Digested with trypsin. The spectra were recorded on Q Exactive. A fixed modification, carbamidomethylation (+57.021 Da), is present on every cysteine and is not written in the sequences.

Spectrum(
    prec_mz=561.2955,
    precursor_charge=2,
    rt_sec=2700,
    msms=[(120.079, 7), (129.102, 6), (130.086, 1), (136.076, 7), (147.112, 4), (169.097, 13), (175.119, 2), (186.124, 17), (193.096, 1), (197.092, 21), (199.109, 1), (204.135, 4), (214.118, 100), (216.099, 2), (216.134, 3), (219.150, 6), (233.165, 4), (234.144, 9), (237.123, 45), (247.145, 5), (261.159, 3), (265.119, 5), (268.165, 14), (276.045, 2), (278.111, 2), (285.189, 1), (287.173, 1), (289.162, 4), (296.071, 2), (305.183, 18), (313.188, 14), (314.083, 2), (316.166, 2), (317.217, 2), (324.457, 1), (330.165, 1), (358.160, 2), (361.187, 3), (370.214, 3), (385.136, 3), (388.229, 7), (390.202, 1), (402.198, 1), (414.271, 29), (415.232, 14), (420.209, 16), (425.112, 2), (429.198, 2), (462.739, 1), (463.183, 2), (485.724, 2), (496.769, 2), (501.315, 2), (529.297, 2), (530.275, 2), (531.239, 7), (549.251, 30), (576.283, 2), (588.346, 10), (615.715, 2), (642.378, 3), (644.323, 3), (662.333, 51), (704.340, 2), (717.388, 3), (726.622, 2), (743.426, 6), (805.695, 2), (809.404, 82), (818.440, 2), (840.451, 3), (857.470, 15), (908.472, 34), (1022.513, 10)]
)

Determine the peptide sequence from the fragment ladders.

At charge 2+, a precursor m/z of 561.2955 gives a neutral mass of 1120.576 Da.

y ladder, starting at 19.018 for water plus a proton, read from the C-terminus:
y1 147.112: +128.094 = K
y2 234.144: +87.032 = S
y3 305.183: +71.039 = A
y4 420.209: +115.026 = D
y5 549.251: +129.042 = E
y6 662.333: +113.082 = L/I
y7 809.404: +147.071 = F
y8 908.472: +99.068 = V
y9 1022.513: +114.041 = N
How far from the last y ion to MH+? 99.07 = V

b ions read from the N-terminal end; the starting point is a proton (1.007):
b2 214.118: +213.111 = a gap consistent with G + R, or N + V
b3 313.188: +99.070 = V

We match the spectrum to VNVFIEDASK, calculated mass 1120.576 Da. Telling L from I takes more than these masses.

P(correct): 99%
Assignments:
- b2, 214.12
- y7, 809.40
- y6, 662.33
- y8, 908.47
- y5, 549.25
- b2-NH3, 197.09
- y3, 305.18
- a2, 186.12
- y4, 420.21
- b3, 313.19
- y9, 1022.51
- y2, 234.14
- y5-H2O, 531.24
- Imm-F, 120.08
- y1-H2O, 129.10
- internal VF-CO, 219.15
- internal VF, 247.15
- internal FI-CO, 233.17
- y1, 147.11
- internal NVF, 361.19
- y6-H2O, 644.32
- y2-H2O, 216.13
- internal FI, 261.16
- internal IED, 358.16
- internal IEDA, 429.20
- y3-H2O, 287.17
- y4-H2O, 402.20
- a3, 285.19
- y1-NH3, 130.09
- internal FIE, 390.20
Likely interfering peptide: TYNTIDPLGK (2+), giving y2 204.14, b2 265.12, y3 317.22, y4 414.27, y5 529.30, y6 642.38, y7 743.43, y8 857.47